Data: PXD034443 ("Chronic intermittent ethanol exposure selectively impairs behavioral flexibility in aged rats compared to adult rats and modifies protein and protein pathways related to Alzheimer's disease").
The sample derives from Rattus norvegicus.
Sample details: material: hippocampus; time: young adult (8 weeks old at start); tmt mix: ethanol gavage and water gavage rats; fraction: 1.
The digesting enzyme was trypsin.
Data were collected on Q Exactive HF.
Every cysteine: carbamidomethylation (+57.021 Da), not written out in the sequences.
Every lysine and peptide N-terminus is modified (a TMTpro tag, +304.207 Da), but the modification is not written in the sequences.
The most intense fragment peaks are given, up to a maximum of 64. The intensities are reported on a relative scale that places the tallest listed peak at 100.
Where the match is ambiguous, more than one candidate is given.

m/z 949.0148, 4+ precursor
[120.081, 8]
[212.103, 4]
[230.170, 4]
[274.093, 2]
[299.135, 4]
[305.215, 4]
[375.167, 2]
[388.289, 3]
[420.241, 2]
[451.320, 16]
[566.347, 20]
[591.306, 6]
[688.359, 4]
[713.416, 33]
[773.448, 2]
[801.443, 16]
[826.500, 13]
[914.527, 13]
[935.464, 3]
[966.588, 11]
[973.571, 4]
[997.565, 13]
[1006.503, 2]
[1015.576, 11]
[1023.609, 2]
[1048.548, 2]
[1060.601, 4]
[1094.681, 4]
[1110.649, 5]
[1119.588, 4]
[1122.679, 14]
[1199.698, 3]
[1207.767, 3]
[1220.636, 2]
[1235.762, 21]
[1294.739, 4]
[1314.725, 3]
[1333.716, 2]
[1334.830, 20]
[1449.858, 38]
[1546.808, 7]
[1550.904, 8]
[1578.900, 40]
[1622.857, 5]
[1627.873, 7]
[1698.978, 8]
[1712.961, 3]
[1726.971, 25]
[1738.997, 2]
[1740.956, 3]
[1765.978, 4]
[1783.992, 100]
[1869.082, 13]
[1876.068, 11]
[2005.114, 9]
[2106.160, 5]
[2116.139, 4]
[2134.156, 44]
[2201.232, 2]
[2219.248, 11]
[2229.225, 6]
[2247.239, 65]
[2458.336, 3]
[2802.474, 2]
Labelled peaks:
451.320,y1 +K
566.347,y2 +D
713.416,y3 +F
826.500,y4 +L
973.571,y5 +F
1060.601,y6 +S
1546.808,y11
420.241,b1 +D
591.306,b3 +NG
688.359,b4 +P
801.443,b5 +L
914.527,b6 +I
1015.576,b7 +T
1199.698,b9 +LA
1314.725,b10 +D
1876.068,b12 +EK
2005.114,b13 +E
2134.156,b14 +E
2247.239,b15 +L
2458.336,b17 +PN
997.565,b7-H2O
1110.649,b8-H2O
2116.139,b14-H2O
2229.225,b15-H2O
2802.474,b21-H2O
773.448,a5
2106.160,a14
2219.248,a15
212.103,int PN
299.135,int PNS
120.081,imm(F)
305.215,whole tag
Peptide: DNGPLITLADEKEELPNSSTSFLFDK
Confidence: 99%
Formula: C151[13C]21H273N33[15N]6O55; Precursor error: +0.3 ppm; Share of listed intensity explained: 49%; Bonds covered: 19 of 25; Taxon: Rattus norvegicus